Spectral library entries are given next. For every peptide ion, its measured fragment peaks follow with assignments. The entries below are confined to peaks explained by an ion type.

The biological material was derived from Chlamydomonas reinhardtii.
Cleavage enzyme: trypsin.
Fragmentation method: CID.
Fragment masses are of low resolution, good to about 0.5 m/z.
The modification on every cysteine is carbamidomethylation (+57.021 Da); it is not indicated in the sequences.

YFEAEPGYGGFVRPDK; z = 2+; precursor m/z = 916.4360
mz=511.25 int=5 b4, mz=640.32 int=6 b5, mz=697.05 int=5 y13 2+, mz=761.53 int=9 y6,
mz=801.51 int=23 y7-NH3, mz=802.38 int=5 y7-NH3 isotope, mz=875.64 int=25 y8, mz=876.57 int=8 y8 isotope,
mz=1038.50 int=7 y9, mz=1192.65 int=100 y11, mz=1193.61 int=44 y11 isotope, mz=1321.64 int=7 y12,
mz=1473.70 int=8 b13, mz=1474.69 int=5 b13 isotope
Assignment confidence: 99%

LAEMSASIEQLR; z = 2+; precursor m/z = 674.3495
mz=314.28 int=4 b3, mz=445.37 int=3 b4, mz=545.45 int=100 y4, mz=546.51 int=5 y4 isotope,
mz=585.33 int=3 b6-H2O, mz=603.40 int=8 b6, mz=665.50 int=9 precursor-H2O 2+, mz=745.48 int=23 y6,
mz=746.47 int=8 y6 isotope, mz=785.49 int=4 b8-H2O, mz=803.46 int=4 b8, mz=816.48 int=13 y7,
mz=817.45 int=8 y7 isotope, mz=903.52 int=19 y8, mz=1034.56 int=13 y9, mz=1035.51 int=5 y9 isotope,
mz=1060.47 int=3 b10, mz=1163.60 int=3 y10, mz=1173.58 int=3 b11
Assignment confidence: 99%

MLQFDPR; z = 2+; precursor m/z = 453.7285
mz=175.35 int=11 y1, mz=217.20 int=15 a2, mz=245.22 int=12 b2, mz=272.28 int=100 y2,
mz=355.20 int=3 b3-H2O, mz=373.21 int=19 b3, mz=374.24 int=5 b3 isotope, mz=387.26 int=4 y3,
mz=444.51 int=47 precursor-H2O 2+, mz=520.24 int=4 b4, mz=534.26 int=25 y4, mz=535.20 int=6 y4 isotope,
mz=618.25 int=6 b5-NH3, mz=635.26 int=91 b5, mz=636.21 int=30 b5 isotope, mz=644.43 int=14 y5-H2O,
mz=662.26 int=43 y5, mz=663.23 int=13 y5 isotope, mz=775.35 int=4 y6
Assignment confidence: 99%

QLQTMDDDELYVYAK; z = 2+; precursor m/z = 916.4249
mz=353.13 int=5 b3-NH3, mz=381.22 int=16 y3, mz=382.22 int=3 y3 isotope, mz=454.26 int=8 b4-NH3,
mz=480.25 int=12 y4, mz=585.24 int=5 b5-NH3, mz=643.40 int=12 y5, mz=644.37 int=5 y5 isotope,
mz=699.35 int=5 b6-H2O, mz=717.47 int=4 b6, mz=756.46 int=6 y6, mz=757.49 int=3 y6 isotope,
mz=796.08 int=9 y13 2+, mz=814.39 int=4 b7-H2O, mz=885.54 int=5 y7, mz=886.51 int=3 y7 isotope,
mz=907.67 int=100 precursor-H2O 2+, mz=1000.53 int=9 y8, mz=1001.52 int=5 y8 isotope, mz=1059.45 int=6 b9-NH3,
mz=1115.59 int=15 y9, mz=1116.58 int=10 y9 isotope, mz=1172.51 int=7 b10-NH3, mz=1173.44 int=5 b10-NH3 isotope,
mz=1230.60 int=48 y10, mz=1231.57 int=34 y10 isotope, mz=1334.64 int=3 b11-H2O, mz=1335.59 int=11 b11-NH3,
mz=1336.57 int=6 b11-NH3 isotope, mz=1352.56 int=4 b11, mz=1361.63 int=16 y11, mz=1362.63 int=14 y11 isotope,
mz=1433.69 int=5 b12-H2O, mz=1434.65 int=10 b12-NH3, mz=1435.63 int=5 b12-NH3 isotope, mz=1451.71 int=5 b12,
mz=1452.67 int=4 b12 isotope, mz=1462.69 int=20 y12, mz=1463.68 int=19 y12 isotope, mz=1573.69 int=5 y13-NH3,
mz=1574.65 int=4 y13-NH3 isotope, mz=1590.71 int=9 y13, mz=1591.69 int=9 y13 isotope
Assignment confidence: 99%